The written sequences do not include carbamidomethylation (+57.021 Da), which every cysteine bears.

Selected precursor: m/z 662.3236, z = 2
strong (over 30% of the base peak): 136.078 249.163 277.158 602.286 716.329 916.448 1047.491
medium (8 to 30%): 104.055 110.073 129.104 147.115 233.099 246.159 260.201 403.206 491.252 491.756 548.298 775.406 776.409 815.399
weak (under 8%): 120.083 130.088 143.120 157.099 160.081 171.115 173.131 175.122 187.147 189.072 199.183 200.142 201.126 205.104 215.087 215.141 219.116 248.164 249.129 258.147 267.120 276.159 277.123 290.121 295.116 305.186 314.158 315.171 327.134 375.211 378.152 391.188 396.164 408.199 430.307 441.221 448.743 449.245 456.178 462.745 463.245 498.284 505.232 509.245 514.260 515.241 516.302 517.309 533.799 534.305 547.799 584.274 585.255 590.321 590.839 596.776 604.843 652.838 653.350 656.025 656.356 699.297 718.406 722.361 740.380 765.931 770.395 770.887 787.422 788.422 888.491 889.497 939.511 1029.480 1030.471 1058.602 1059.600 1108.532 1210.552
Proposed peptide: LYMTVNPNDEK 99%
Modified residues: none
Molecular formula: C57H90N14O20S
Mass error: +11.3 ppm
Backbone bonds with an ion: 10 of 10
Protein match: Alanine--tRNA ligase (alaS, A0AAW9K365)
Observed mass: 1322.633 Da
Residues whose order the peaks leave open: none
Peak identities: a2 = 249.163, b2 = 277.158, immonium Y = 136.078, y5 = 602.286, y9 = 1047.491, y8 = 916.448, y6 = 716.329, y7 = 815.399, y1-18 = 129.104, y1 = 147.115, MT internal = 233.099, immonium M = 104.055, y2 = 276.159, YM-28 internal = 267.120, PNDE internal = 456.178, y10 = 1210.552, y1-17 = 130.088, y6-17 = 699.297, MT-28 internal = 205.104, PND internal = 327.134, y9-18 = 1029.480, y9-18(2+) = 515.241, b3 = 408.199, YMT-18 internal = 378.152, y5-18 = 584.274, b9-18 = 1030.471, y3 = 391.188, y5-17 = 585.255, y2-18 = 258.147, MT-18 internal = 215.087, y4 = 505.232, TVN internal = 315.171, b4 = 509.245, b6 = 722.361, y10-18(2+) = 596.776, YM internal = 295.116, TV-28 internal = 173.131, YMT internal = 396.164, TV internal = 201.126

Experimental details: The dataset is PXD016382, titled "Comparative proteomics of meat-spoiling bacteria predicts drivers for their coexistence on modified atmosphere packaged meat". Recorded for this sample: material: bacterial cells; medium: meat simulation medium; time: exponential growth phase. Protein cleavage by trypsin. Instrument: Q Exactive HF-X, HCD.